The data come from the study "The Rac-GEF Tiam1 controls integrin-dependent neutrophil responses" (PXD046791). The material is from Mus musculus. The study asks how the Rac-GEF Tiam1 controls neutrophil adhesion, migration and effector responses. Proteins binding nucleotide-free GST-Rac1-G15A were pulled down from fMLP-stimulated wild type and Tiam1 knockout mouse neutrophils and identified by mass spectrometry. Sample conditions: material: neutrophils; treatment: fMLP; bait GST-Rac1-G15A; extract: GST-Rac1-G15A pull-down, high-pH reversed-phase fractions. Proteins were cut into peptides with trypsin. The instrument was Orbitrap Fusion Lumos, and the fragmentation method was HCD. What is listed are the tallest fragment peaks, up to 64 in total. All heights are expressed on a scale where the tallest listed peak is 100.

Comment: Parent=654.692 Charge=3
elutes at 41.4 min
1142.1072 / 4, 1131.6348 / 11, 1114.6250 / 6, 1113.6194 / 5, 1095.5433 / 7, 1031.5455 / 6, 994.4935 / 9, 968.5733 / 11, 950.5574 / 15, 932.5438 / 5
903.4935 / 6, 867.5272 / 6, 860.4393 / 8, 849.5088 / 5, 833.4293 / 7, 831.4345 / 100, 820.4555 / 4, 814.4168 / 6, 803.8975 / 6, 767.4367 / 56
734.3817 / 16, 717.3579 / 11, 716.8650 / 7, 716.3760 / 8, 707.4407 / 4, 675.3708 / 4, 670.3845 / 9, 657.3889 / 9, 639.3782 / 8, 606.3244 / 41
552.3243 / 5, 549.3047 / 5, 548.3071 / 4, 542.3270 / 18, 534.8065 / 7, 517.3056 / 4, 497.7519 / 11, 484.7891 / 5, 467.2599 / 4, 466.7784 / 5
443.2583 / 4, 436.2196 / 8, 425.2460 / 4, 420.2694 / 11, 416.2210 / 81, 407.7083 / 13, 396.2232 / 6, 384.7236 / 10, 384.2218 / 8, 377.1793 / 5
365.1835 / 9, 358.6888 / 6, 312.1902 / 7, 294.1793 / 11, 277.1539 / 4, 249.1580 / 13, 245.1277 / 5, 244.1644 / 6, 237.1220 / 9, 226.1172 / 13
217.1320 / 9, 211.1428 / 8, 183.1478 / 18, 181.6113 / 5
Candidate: EKK[Carbamidomethyl]LTPITYPQGLAM[Oxidation]AK, very weak, 35%; alternatively EK[Carbamidomethyl]KLTPITYPQGLAM[Oxidation]AK, very weak, 35%; alternatively none of these, very weak, 30%
The doubt is over which residue is modified.
Observed mass: 1961.054 Da
Fragment matches (best match): internal PI-CO (183.1478), internal PI (211.1428), internal PQ (226.1172), internal LTP-H2O (294.1793), internal LTP (312.1902), y3 (365.1835), y8-CH4SO²⁺ (384.2218), internal PQGL (396.2232), y8-NH3²⁺ (407.7083), y8²⁺ (416.2210), b3-H2O (425.2460), y4 (436.2196), b3 (443.2583), internal PQGLA (467.2599), b8²⁺ (484.7891), y9²⁺ (497.7519), y6-CH4SO (542.3270), y5 (549.3047), y6 (606.3244), b5-H2O (639.3782), b5 (657.3889), y7-CH4SO (670.3845), y7-NH3 (717.3579), y7 (734.3817), y8-CH4SO (767.4367), y8 (831.4345), b7-H2O (849.5088), b7 (867.5272), b8-H2O (950.5574), b8 (968.5733), y9 (994.4935), y10-CH4SO (1031.5455), y10 (1095.5433), b9-H2O (1113.6194), b9-H2O isotope (1114.6250), b9 (1131.6348)